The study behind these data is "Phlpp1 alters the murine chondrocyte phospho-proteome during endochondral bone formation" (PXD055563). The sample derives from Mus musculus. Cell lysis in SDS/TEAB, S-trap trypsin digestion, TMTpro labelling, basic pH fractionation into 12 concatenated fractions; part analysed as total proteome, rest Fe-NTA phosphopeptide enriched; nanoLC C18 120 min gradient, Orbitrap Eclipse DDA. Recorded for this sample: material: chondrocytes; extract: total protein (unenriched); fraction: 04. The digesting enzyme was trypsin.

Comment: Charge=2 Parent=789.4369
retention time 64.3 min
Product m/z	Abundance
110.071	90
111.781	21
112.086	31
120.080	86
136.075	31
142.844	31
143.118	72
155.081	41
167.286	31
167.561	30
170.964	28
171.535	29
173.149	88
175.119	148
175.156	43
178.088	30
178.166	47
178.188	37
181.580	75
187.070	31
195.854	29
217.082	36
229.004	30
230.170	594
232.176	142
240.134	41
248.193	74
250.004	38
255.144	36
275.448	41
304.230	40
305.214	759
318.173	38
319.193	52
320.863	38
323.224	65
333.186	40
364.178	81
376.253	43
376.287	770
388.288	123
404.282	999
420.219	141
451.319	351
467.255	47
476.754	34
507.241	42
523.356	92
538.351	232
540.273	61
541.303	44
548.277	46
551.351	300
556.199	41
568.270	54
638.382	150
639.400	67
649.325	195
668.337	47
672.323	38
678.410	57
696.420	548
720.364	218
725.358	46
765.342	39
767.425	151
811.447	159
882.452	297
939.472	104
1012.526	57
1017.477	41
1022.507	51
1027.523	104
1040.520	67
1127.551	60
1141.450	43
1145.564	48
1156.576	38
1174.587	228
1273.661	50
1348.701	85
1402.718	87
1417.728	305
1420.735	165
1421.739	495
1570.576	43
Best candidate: (+304.21)-VFSEDGTSK(+304.21)
Probability correct: 0.99
Mods: a TMTpro tag on the N-terminus and a TMTpro tag on K9; Molecular formula: C57[13C]14H114N12[15N]4O23; Mass error: -0.1 ppm; Intensity explained: 54%; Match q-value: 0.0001; Organism: Mus musculus; Precursor neutral mass: 1576.859 Da; Order not fixed by the main ion series: none
Annotation:
* 404.282 = b1
* 376.287 = a1
* 305.214 = cleaved tag
* 696.420 = y4
* 451.319 = y1
* 551.351 = b2
* 882.452 = b5
* 538.351 = y2
* 1174.587 = y8
* 811.447 = y5
* 767.425 = b4
* 638.382 = b3
* 939.472 = b6
* 1027.523 = y7
* 523.356 = a2
* 120.080 = imm. F
* 1040.520 = b7
* 639.400 = y3
* 1127.551 = b8
* 678.410 = y4-18
* 1012.526 = a7
* 1022.507 = b7-18
* 1156.576 = y8-18
* 217.082 = int SE